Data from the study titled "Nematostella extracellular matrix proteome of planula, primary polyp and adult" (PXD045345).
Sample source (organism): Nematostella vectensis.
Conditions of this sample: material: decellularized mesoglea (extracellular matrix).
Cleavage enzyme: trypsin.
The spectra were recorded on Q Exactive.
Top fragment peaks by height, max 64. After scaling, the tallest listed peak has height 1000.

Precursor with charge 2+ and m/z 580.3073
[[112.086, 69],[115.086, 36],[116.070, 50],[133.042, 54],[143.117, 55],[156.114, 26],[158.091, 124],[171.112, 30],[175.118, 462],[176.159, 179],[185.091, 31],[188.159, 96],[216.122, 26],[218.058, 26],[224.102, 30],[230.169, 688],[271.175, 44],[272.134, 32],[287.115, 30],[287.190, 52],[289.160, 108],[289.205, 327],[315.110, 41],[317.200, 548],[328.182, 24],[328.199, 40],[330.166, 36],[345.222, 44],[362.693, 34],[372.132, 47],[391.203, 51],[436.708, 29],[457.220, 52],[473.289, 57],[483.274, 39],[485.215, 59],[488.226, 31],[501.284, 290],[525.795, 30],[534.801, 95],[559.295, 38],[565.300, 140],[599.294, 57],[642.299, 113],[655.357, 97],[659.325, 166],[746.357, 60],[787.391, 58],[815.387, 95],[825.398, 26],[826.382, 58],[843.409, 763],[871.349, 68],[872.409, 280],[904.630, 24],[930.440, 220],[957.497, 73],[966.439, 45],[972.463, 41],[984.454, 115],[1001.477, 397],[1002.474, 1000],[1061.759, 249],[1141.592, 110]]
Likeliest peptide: (tmt)-SPSPGC(cam)GIR (near certain)
PTMs: a TMT 6/10/11-plex tag on the N-terminus and carbamidomethylation on C6; Elemental formula: C45[13C]4H83N14[15N]O15S; Calculated monoisotopic mass: 1158.6018 Da; Precursor error: -1.5 ppm; Intensity explained: 58%; Bonds covered: 7 of 8; Protein match: Tetraspanin (NEMVEDRAFT_v1g36017, A7RLI5); Residues: 158-166; Species: Nematostella vectensis; Residues the ladder does not order: P4-G5
Fragment ions:
175.12	y1
345.22	y3
659.33	y6
330.17	y6^2+
746.36	y7
843.41	y8
317.20	b1
501.28	b3
655.36	b5
815.39	b6
872.41	b7
158.09	y1-NH3
271.18	y2-NH3
328.20	y3-NH3
488.23	y4-NH3
642.30	y6-NH3
825.40	y8-H2O
826.38	y8-NH3
483.27	b3-H2O
289.21	a1
473.29	a3
787.39	a6
143.12	internal-GI-CO
171.11	internal-GI
185.09	internal-PS
218.06	internal-GC(cam)
315.11	internal-PGC(cam)
372.13	internal-PGC(cam)G
485.22	internal-PGC(cam)GI
112.09	imm. R-NH3
133.04	imm. C(cam)
230.17	intact tag